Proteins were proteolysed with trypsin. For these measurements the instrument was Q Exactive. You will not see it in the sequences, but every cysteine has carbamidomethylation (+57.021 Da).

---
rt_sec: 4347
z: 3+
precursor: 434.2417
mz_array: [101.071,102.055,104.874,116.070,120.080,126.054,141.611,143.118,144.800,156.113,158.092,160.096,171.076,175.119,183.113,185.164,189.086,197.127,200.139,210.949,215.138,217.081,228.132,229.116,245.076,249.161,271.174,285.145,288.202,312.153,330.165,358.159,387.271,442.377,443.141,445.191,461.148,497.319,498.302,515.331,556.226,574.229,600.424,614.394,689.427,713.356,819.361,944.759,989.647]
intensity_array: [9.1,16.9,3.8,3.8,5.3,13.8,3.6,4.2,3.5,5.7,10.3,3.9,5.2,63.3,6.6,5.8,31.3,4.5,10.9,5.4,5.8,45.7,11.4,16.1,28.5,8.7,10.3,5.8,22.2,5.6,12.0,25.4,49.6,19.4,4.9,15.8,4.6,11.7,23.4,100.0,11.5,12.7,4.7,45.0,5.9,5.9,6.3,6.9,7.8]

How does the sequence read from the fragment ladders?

Charge 3+ and m/z 434.2417 put the neutral mass of the precursor at 1299.703 Da.

y series, read from the C-terminus, starting from water plus a proton (19.018):
y1 175.119: +156.101 = R
y2 288.202: +113.083 = L/I
y3 387.271: +99.069 = V
y4 515.331: +128.060 = Q
y5 614.394: +99.063 = V
Subtracting the last y ion from MH+: 686.32 = a gap that this step does not resolve

From the N-terminus, the b series, with one proton (1.007) as its origin:
b2 217.081: +216.074 = a gap (could be D + T, or E + S, in either order)
b3 330.165: +113.084 = L/I
b4 445.191: +115.026 = D
b5 574.229: +129.038 = E

b 574.229 plus y 614.394 differs from the neutral mass plus two protons by 113.09 = L/I

What the steps support is [216.074 Da]LDELVQVLR; they leave the rest open. Mass does not tell L from I, so L stands for either.

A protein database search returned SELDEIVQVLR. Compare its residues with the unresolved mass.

Gap 216.074 -> SE (216.075)
Calculated mass 1299.703 Da; observed 1299.703 Da.

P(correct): 99%
Ion assignments:
| m/z | ion |
|---|---|
| 175.12 | y_1 +R |
| 288.20 | y_2 +L |
| 387.27 | y_3 +V |
| 515.33 | y_4 +Q |
| 614.39 | y_5 +V |
| 217.08 | b_2 +SE |
| 330.17 | b_3 +L |
| 445.19 | b_4 +D |
| 574.23 | b_5 +E |
| 158.09 | y_1-NH3 |
| 271.17 | y_2-NH3 |
| 497.32 | y_4-H2O |
| 498.30 | y_4-NH3 |
| 312.15 | b_3-H2O |
| 556.23 | b_5-H2O |
| 189.09 | a_2 |
| 200.14 | internal-VQ-CO |
| 228.13 | internal-VQ |
| 229.12 | internal-LD |
| 245.08 | internal-DE |
| 358.16 | internal-ELD |
| 101.07 | immonium Q |
| 102.06 | immonium E |